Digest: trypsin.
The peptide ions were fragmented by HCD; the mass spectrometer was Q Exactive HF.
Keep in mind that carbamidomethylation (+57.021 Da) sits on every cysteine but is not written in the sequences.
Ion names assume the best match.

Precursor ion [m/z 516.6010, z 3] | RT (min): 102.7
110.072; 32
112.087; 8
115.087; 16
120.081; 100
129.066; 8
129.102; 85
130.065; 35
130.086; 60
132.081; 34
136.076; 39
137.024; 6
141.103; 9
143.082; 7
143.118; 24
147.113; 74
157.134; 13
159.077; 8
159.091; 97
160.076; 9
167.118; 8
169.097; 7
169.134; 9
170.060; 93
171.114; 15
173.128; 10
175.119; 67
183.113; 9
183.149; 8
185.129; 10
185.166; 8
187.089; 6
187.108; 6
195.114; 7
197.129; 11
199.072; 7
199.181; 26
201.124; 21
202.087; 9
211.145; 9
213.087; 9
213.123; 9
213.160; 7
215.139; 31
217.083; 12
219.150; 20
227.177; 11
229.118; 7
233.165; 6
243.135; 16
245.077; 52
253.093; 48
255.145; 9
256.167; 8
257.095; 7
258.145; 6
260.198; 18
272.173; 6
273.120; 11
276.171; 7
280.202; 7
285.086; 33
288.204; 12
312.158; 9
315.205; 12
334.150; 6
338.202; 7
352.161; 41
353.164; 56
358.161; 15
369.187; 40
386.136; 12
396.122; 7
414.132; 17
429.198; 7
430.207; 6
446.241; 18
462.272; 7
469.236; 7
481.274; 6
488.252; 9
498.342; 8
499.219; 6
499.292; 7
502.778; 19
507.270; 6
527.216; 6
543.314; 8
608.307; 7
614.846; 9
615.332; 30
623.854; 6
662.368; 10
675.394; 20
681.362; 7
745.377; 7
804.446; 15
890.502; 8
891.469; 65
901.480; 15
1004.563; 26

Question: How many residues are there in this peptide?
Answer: 13 residues in total.

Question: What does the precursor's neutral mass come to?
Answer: The m/z less the proton mass (1.00728), all multiplied by 3, is 1546.781 Da.

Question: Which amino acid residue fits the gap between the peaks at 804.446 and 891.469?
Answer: The separation is 87.023, consistent with serine (S) at residue mass 87.032.

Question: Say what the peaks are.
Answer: y1+ at 147.113, y3+ at 315.205, y4+ at 462.272, y6+ at 675.394, y6++ at 338.202, y7+ at 804.446, y8+ at 891.469, y8++ at 446.241, y9+ at 1004.563, y9++ at 502.778, y11++ at 623.854, y12++ at 681.362, y1-H2O+ at 129.102, y1-NH3+ at 130.086, y2-NH3+ at 201.124, y11-H2O++ at 614.846, y11-NH3++ at 615.332, int(DEL) at 358.161, int(SEGR) at 430.207, immonium R-NH3 at 112.087, immonium F at 120.081, immonium W at 159.091

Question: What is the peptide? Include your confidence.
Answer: WDELLSEGRFPAK [0.99]

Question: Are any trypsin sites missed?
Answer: Number missed: 1, directly after R9.